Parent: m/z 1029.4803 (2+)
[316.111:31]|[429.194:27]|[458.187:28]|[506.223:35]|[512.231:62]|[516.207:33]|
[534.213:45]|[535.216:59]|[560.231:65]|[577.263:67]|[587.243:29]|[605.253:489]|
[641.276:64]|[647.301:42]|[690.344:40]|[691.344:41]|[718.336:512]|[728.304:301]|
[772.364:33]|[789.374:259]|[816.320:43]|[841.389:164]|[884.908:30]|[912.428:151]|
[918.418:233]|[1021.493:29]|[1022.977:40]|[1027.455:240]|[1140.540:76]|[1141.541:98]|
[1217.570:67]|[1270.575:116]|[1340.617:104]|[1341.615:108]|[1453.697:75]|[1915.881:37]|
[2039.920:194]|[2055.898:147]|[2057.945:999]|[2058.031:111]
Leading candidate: AAFDEAIAELDALSEDSYK
Conf.: 99%
Calculated mass: 2056.9477 Da
Protein: 14-3-3 domain-containing protein (LOC116066583, A0A8C9XWR8)
Ion assignments: int DEA (316.11); int DEAI (429.19); a5 (506.22); y4 (512.23); b5-H2O (516.21); b5 (534.21); a6 (577.26); b6-H2O (587.24); b6 (605.25); y5 (641.28); a7 (690.34); b7 (718.34); y6 (728.30); b8 (789.37); y7 (841.39); y16++ (884.91); y8 (912.43); b9 (918.42); y9 (1027.46); y10 (1140.54); y10 M+1 (1141.54); b12 (1217.57); y12 (1340.62); y12 M+1 (1341.62); y13 (1453.70); y17 (1915.88); prec (2057.95)

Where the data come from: The proteins were cleaved with trypsin. Instrument of acquisition: timsTOF Pro.